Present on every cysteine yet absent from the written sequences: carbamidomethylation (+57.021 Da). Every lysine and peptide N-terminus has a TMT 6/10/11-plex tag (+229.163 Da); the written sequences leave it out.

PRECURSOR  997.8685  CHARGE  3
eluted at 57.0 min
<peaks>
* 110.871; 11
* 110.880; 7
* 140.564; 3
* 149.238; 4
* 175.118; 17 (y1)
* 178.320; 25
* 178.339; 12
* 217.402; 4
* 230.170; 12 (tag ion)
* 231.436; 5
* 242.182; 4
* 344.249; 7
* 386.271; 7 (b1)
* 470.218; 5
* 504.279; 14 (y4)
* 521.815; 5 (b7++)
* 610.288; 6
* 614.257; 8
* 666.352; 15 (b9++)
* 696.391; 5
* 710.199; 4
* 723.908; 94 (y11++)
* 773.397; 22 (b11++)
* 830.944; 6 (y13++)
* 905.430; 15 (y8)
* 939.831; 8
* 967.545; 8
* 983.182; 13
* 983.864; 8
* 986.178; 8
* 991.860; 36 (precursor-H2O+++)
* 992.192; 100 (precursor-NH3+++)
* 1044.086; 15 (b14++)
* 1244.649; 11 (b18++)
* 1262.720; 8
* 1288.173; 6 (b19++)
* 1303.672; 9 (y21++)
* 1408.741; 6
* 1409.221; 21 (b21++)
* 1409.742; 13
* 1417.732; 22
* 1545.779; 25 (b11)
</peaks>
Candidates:
1) RQVQSLTCEVDALKGTNESLER (90%)
PTMs: only the fixed ones | Calculated monoisotopic mass: 2990.5861 Da | Intensity explained: 68% | Backbone bonds with an ion: 8 of 21 | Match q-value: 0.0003 | Protein's organism: Homo sapiens | Observed mass: 2990.584 Da | Order not shown by the fragments: Q2-T7, C8-E9, V10-D11, A12-K14, G15-E18, L20-E21

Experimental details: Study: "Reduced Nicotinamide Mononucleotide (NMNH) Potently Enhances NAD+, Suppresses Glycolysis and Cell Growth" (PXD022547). Species of origin: Homo sapiens. Protease for the digest: trypsin. Recorded with HCD fragmentation (instrument: Orbitrap Fusion Lumos).